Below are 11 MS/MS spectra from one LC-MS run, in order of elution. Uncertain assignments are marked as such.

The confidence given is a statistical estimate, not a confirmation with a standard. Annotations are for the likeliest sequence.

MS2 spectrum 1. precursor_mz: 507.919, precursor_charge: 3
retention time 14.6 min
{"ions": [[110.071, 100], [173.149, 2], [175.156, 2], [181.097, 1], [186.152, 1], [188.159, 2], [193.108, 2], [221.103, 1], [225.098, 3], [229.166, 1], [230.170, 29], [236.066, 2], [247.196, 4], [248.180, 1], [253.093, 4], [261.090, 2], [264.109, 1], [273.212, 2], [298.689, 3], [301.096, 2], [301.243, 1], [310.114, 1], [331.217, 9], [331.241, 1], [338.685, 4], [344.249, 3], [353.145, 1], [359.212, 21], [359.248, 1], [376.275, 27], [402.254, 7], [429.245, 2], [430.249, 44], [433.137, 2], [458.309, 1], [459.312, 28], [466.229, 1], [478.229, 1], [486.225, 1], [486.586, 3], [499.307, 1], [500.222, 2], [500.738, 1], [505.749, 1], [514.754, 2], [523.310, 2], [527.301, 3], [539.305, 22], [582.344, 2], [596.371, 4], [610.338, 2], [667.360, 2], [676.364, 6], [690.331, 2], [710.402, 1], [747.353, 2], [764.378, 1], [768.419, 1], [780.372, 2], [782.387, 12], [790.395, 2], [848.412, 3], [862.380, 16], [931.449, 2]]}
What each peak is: immonium H 110.07; b2 430.25; whole tag 230.17; y2-CH4SO 459.31; y1 376.28; b1 359.21; b6 862.38; a1 331.22; a2 402.25; int(DH) 253.09; y3-CH4SO 596.37; int(DH-CO) 225.10; precursor-CH4SO+++ 486.59; b3 527.30; b4 690.33; b5 747.35; y2 523.31; int(PM(diox)) 261.09; int(PM(diox)GD) 433.14; b7++ 500.22; y6-CH4SO 931.45; int(GDH) 310.11; y1-NH3 359.25; y5-CH4SO 768.42; a3 499.31
Proposed peptide: (tmt)-EAPM(diox)GDHM(ox)K(tmt)
Confidence: probable, 90%

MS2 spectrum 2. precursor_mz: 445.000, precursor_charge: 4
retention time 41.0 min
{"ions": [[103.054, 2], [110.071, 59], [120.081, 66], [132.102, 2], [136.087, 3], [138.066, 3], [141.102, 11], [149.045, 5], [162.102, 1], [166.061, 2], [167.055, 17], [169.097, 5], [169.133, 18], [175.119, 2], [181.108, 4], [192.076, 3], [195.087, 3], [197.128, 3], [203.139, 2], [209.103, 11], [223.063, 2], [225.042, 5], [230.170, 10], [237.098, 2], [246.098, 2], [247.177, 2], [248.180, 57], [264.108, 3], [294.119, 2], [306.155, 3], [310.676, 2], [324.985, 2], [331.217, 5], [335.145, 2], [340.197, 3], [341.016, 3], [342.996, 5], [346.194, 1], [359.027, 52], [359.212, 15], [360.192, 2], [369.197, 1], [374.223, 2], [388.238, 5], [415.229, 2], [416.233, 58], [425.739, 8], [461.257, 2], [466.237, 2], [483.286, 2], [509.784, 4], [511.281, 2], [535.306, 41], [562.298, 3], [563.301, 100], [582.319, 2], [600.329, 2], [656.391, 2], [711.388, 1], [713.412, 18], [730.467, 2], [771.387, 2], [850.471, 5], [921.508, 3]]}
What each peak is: nothing assigned
Proposed peptide: unknown

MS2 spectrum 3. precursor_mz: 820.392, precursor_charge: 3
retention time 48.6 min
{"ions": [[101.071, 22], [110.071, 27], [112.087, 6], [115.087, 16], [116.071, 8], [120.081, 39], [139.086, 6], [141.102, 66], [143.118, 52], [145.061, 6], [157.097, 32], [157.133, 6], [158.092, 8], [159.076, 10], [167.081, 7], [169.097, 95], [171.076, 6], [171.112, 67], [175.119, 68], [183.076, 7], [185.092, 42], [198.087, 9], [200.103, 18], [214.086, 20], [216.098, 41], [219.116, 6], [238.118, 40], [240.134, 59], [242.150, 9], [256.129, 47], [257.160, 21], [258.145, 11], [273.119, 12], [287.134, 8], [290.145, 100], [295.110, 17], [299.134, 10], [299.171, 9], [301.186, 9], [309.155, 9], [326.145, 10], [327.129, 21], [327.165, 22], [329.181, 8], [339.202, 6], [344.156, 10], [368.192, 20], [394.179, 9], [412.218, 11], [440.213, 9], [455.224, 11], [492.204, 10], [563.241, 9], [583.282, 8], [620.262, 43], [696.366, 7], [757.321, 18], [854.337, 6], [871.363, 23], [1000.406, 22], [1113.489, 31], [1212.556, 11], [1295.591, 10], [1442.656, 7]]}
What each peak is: y2 290.15; int(PA) 169.10; y1 175.12; b2 171.11; int(PA-CO) 141.10; b3-H2O 240.13; a2 143.12; int(ASP) 256.13; y6 620.26; int(SP) 185.09; int(QS) 216.10; int(ASP-H2O) 238.12; immonium F 120.08; int(SP-CO) 157.10; y10 1113.49; immonium H 110.07; y8 871.36; immonium Q 101.07; y9 1000.41; int(ASPA) 327.17; int(PAAQ) 368.19; y7 757.32; int(AQ) 200.10; int(FM(ox)) 295.11; y2-NH3 273.12; b3 258.15; y11 1212.56; int(PAAQS) 455.22; int(AS) 159.08; int(AQSG) 344.16; y4 492.20; y12-CH4SO 1295.59; int(GAI) 242.15; int(QS-H2O) 198.09; y5 563.24; int(FM(ox)V) 394.18; int(AQS) 287.13; int(SGAI) 329.18; y1-NH3 158.09; int(SP-H2O) 167.08; y13-CH4SO 1442.66; int(SG) 145.06; immonium R-NH3 112.09; y8-NH3 854.34
Proposed peptide: VASPAAQSGAIFM(ox)VIENHGASDDR
Confidence: confident, 98%

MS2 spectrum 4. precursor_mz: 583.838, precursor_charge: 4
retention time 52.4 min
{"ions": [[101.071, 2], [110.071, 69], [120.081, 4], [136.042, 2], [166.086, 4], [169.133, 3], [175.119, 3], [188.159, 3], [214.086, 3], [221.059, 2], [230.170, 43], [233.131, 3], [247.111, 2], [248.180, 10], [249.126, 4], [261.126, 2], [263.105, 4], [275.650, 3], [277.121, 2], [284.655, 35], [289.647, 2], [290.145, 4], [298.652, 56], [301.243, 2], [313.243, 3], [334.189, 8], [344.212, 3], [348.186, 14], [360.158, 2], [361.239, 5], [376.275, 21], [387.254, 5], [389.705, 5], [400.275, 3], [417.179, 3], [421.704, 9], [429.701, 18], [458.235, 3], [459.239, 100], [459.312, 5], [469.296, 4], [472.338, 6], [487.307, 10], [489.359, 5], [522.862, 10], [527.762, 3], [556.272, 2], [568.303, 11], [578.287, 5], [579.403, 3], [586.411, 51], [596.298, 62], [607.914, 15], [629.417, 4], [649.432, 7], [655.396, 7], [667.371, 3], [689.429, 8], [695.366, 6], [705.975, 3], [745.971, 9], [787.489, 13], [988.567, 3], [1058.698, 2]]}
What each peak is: b3 459.24; immonium H 110.07; b4 596.30; b4++ 298.65; y3 586.41; whole tag 230.17; y1 376.28; y7++ 607.91; b5++ 348.19; a4 568.30; y5++ 522.86; b6++ 421.70; y9++ 745.97; y8++ 689.43; b5 695.37; y4++ 472.34; b4-H2O 578.29; y2 489.36; int(TK(tmt)) 459.31; int(GLTK(tmt)) 629.42; int(LM(diox)-CO) 249.13; y6++ 579.40; a5 667.37; int(M(ox)L-CO) 233.13; b2 344.21; int(M(diox)G) 221.06; int(M(ox)L) 261.13; int(VM(ox)) 247.11; int(LM(diox)) 277.12; b4-H2O++ 289.65
Proposed peptide: (tmt)-GGDHVM(ox)LM(diox)GLTK(tmt)PLK(tmt)
Confidence: probable, 90%

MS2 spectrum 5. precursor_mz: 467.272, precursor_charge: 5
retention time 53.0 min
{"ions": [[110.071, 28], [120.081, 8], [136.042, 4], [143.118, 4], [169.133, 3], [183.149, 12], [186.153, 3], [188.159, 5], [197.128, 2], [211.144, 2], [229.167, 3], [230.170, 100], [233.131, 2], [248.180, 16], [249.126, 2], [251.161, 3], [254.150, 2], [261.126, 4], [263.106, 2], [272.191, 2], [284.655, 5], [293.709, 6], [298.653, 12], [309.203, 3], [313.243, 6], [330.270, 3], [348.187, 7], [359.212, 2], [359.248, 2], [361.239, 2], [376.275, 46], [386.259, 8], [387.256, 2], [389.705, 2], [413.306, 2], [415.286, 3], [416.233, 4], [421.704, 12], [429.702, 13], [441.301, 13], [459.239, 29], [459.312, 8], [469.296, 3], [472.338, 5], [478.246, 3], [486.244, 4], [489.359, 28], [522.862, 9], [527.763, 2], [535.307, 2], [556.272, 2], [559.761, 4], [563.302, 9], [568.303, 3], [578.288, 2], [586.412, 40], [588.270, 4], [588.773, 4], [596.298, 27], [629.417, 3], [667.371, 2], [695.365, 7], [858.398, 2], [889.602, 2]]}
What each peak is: whole tag 230.17; y1 376.28; y3 586.41; b3 459.24; immonium H 110.07; y2 489.36; b4 596.30; b6++ 429.70; int(TK(tmt)-H2O) 441.30; int(PL-CO) 183.15; b4++ 298.65; y5++ 522.86; int(TK(tmt)) 459.31; b5++ 348.19; b5 695.37; y3++ 293.71; y4++ 472.34; b7++ 486.24; b8++ 559.76; int(LM(ox)) 261.13; b9++ iso1 588.77; b9++ 588.27; a4 568.30; int(GLTK(tmt)) 629.42; int(VM(diox)) 263.11; int(PL) 211.14; int(LM(ox)-CO) 233.13; a5 667.37; b6 858.40; y1-NH3 359.25; b4-H2O 578.29
Proposed peptide: (tmt)-GGDHVM(diox)LM(ox)GLTK(tmt)PLK(tmt)
Confidence: probable, 90%

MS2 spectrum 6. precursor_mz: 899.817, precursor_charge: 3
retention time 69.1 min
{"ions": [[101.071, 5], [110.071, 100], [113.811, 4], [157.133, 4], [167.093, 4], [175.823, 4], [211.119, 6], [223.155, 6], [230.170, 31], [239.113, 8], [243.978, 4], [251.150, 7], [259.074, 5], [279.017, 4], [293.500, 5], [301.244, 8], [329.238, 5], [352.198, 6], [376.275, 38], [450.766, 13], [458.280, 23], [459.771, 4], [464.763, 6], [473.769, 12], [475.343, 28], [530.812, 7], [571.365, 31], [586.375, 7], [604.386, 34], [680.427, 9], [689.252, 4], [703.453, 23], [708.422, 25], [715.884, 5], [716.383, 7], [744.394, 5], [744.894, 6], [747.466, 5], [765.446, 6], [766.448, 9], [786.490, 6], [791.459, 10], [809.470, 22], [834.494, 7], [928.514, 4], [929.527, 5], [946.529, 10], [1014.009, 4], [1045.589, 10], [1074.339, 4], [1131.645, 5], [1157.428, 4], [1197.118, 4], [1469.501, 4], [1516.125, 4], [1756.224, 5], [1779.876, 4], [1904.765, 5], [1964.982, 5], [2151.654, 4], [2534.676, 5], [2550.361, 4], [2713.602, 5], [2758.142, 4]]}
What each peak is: immonium H 110.07; y1 376.28; y3 604.39; whole tag 230.17; b3 571.37; y2 475.34; b4 708.42; b2 458.28; y4 703.45; b5 809.47; b6++ 473.77; b6 946.53; b5-H2O 791.46; y7-CH4SO 1045.59; a4 680.43; a1 301.24; int(HT) 239.11; y5 834.49; b11++ iso1 716.38; y3-H2O 586.38; int(LH) 251.15; int(HT-CO) 211.12; int(LHT) 352.20; int(LH-CO) 223.16; b12++ iso1 744.89; b6-H2O++ 464.76; immonium Q 101.07; b1 329.24; b11++ 715.88; b12++ 744.39; b6-H2O 928.51
Proposed peptide: (tmt)-VELHTHLAGQDGVM(ox)QMVEVK(tmt) selected as M+2
Confidence: confident, 98%

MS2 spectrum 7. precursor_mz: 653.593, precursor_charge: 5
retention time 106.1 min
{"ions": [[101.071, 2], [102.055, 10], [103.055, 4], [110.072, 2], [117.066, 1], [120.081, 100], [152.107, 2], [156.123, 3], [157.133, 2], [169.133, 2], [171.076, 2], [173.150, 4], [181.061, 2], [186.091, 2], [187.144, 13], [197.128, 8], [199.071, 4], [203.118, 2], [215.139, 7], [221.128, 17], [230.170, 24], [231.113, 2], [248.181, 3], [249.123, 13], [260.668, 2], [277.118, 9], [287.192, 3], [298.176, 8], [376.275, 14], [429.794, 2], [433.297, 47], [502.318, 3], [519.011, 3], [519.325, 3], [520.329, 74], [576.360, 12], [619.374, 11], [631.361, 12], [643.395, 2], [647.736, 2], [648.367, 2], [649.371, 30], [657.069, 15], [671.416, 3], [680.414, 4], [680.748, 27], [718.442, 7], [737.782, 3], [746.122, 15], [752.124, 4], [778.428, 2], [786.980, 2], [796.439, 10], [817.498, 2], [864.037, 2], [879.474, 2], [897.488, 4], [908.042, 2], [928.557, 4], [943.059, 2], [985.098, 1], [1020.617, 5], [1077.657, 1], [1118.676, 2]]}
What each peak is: immonium F 120.08; y3 520.33; y2 433.30; y4 649.37; b13+++ 680.75; whole tag 230.17; int(TF-CO) 221.13; b12+++ 657.07; y1 376.28; int(TF) 249.12; int(LT-CO) 187.14; b10+++ 576.36; y4-H2O 631.36; b11+++ 619.37; y5 796.44; immonium E 102.06; int(FE) 277.12; int(LT-H2O) 197.13; b14+++ 718.44; int(LT) 215.14; b13++ 1020.62; b15+++ 752.12; b11++ 928.56; y6 897.49; b8+++ 519.01; y3-H2O 502.32; b1 287.19; b4++ 429.79; b10++ 864.04; y5-H2O 778.43; y10++ 648.37; b15-H2O++ 1118.68; y3++ 260.67; int(TF-H2O) 231.11; y6-H2O 879.47; b12++ 985.10
Proposed peptide: (tmt)-GLTK(tmt)PLK(tmt)EGDEIALTLTFESGK(tmt)
Confidence: confident, 99%

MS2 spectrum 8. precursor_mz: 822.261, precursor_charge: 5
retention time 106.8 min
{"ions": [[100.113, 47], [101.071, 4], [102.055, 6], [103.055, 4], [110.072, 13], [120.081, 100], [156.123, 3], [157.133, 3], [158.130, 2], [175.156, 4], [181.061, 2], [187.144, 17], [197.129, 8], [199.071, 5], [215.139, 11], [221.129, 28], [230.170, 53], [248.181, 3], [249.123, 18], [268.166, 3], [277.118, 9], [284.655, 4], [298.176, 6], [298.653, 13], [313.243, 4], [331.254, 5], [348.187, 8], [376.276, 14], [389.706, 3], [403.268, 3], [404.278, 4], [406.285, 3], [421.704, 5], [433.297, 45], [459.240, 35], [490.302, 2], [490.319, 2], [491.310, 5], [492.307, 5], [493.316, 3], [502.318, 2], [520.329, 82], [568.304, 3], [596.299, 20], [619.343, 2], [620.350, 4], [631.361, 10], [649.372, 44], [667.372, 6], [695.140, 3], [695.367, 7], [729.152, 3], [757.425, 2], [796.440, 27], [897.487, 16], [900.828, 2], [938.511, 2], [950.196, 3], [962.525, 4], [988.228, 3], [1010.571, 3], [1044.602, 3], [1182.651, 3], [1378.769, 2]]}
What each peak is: immonium F 120.08; y3 520.33; whole tag 230.17; y2 433.30; y4 649.37; b3 459.24; int(TF-CO) 221.13; y5 796.44; b4 596.30; int(TF) 249.12; int(LT-CO) 187.14; y6 897.49; y1 376.28; immonium H 110.07; b4++ 298.65; int(LT) 215.14; y4-H2O 631.36; int(FE) 277.12; int(LT-H2O) 197.13; b5++ 348.19; b5 695.37; immonium E 102.06; a5 667.37; a4 568.30; y7 1010.57; y3-H2O 502.32
Proposed peptide: (tmt)-GGDHVMLMGLTK(tmt)PLK(tmt)EGDEIALTLTFESGK(tmt) selected as M+3
Confidence: probable, 90%

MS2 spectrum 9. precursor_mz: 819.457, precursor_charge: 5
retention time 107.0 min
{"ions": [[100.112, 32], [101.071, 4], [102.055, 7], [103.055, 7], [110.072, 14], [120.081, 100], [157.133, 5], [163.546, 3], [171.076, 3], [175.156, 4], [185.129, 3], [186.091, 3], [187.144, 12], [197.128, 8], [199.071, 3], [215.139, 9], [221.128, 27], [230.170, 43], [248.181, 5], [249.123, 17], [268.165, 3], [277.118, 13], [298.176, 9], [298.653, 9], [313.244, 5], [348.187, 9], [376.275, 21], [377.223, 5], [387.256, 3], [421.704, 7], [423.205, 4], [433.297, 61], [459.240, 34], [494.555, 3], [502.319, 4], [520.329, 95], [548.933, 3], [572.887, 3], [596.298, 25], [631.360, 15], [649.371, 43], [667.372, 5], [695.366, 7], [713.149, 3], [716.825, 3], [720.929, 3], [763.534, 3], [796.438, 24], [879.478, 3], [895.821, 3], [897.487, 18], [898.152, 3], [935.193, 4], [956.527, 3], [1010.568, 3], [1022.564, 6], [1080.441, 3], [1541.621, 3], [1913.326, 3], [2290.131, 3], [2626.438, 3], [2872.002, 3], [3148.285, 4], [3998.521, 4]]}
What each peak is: immonium F 120.08; y3 520.33; y2 433.30; whole tag 230.17; y4 649.37; b3 459.24; int(TF-CO) 221.13; b4 596.30; y5 796.44; y1 376.28; y6 897.49; int(TF) 249.12; y4-H2O 631.36; immonium H 110.07; int(FE) 277.12; int(LT-CO) 187.14; int(LT) 215.14; b4++ 298.65; b5++ 348.19; int(LT-H2O) 197.13; b5 695.37; immonium E 102.06; b6++ 421.70; int(LA-CO) 157.13; a5 667.37; y3-H2O 502.32; y7 1010.57; y6-H2O 879.48; int(LA) 185.13
Proposed peptide: (tmt)-GGDHVM(ox)LMGLAK(tmt)PLK(tmt)EGDEIALTLTFESGK(tmt) selected as M+3
Confidence: probable, 85%

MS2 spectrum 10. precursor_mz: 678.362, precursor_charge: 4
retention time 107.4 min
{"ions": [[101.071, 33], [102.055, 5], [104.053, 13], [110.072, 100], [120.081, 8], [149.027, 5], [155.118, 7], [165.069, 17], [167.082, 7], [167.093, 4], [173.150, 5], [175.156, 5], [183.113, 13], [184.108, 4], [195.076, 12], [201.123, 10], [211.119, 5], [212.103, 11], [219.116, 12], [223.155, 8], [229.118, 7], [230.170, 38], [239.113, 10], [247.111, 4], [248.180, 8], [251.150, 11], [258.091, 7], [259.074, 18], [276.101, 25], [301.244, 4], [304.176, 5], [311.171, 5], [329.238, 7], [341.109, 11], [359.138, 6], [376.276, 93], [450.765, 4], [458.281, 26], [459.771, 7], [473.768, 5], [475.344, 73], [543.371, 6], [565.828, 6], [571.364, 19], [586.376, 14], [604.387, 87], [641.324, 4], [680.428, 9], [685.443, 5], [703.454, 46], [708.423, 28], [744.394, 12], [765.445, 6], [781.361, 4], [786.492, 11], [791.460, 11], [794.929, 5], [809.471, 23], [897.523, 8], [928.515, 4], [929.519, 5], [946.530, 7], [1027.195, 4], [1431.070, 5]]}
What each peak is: immonium H 110.07; y1 376.28; y3 604.39; y2 475.34; y4 703.45; whole tag 230.17; immonium Q 101.07; b4 708.42; b2 458.28; b5 809.47; b3 571.36; y3-H2O 586.38; immonium M 104.05; b12++ 744.39; b5-H2O 791.46; int(LH) 251.15; int(HT) 239.11; int(VE-CO) 201.12; a4 680.43; int(LH-CO) 223.16; b1 329.24; int(VE) 229.12; b6 946.53; b8++ 565.83; a3 543.37; b6++ 473.77; y4-H2O 685.44; b6-H2O iso1 929.52; int(HT-CO) 211.12; immonium E 102.06; b6-H2O 928.52; a1 301.24
Proposed peptide: (tmt)-VELHTHLAGQDGIM(ox)Q(deam)MVEVK(tmt)
Confidence: likely, 65%
Alternatives: (tmt)-VELHTHLAGQDGIM(ox)QMVEVK(tmt) selected as M+1 (unlikely, 10%); (tmt)-VELHTHLAGQ(deam)DGIM(ox)QMVEVK(tmt) (unlikely, 10%)

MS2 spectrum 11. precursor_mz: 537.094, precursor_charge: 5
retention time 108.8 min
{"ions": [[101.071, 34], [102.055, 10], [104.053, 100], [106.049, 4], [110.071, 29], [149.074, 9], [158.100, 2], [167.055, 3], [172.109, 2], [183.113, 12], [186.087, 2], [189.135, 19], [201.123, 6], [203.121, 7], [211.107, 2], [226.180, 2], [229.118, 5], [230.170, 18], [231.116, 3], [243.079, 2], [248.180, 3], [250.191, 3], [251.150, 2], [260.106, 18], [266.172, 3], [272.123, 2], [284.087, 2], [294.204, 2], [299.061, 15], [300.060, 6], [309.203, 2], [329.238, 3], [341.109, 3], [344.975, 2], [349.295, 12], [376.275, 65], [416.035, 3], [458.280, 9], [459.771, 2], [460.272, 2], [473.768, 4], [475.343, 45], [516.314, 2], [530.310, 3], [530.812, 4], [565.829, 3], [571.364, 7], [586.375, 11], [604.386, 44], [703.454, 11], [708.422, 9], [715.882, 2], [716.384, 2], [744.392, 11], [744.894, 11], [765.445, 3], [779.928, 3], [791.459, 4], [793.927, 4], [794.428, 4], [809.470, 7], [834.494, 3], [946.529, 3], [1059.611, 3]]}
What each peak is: immonium M 104.05; y1 376.28; y2 475.34; y3 604.39; immonium Q 101.07; immonium H 110.07; whole tag 230.17; int(MQ) 260.11; y4 703.45; y3-H2O 586.38; b12++ iso1 744.89; b12++ 744.39; immonium E 102.06; b2 458.28; b4 708.42; b3 571.36; int(VM-CO) 203.12; b5 809.47; int(VE-CO) 201.12; int(VE) 229.12; b6++ 473.77; b5-H2O 791.46; b13++ iso1 794.43; b7++ iso1 530.81; b13++ 793.93; b6 946.53; b8++ 565.83; y5 834.49; b7++ 530.31; b1 329.24; int(VM) 231.12; b7 1059.61; int(GQ) 186.09; int(LH) 251.15; b11++ iso1 716.38; int(VE-H2O) 211.11; b11++ 715.88; int(DGV) 272.12
Proposed peptide: (tmt)-VELHTHLAGQDGVMQMVEVK(tmt) selected as M+2
Confidence: confident, 99%

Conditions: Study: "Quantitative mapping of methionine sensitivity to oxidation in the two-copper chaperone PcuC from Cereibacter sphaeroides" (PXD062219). The sample was obtained from Cereibacter sphaeroides. The study asks whether copper-coordinating methionines of the periplasmic copper chaperone PcuC differ in oxidation sensitivity from non-coordinating ones, and whether copper binding changes this. Purified apo or copper-loaded PcuC was oxidised with 18O-labelled hydrogen peroxide over time or labelled with a methionine-specific oxaziridine probe at increasing doses. Per-residue oxidation was quantified by TMT-multiplexed LC-MS/MS in triplicate. The sample: material: purified recombinant protein (PcuC). Protein digestion was performed with trypsin. Mass spectrometer: Q Exactive.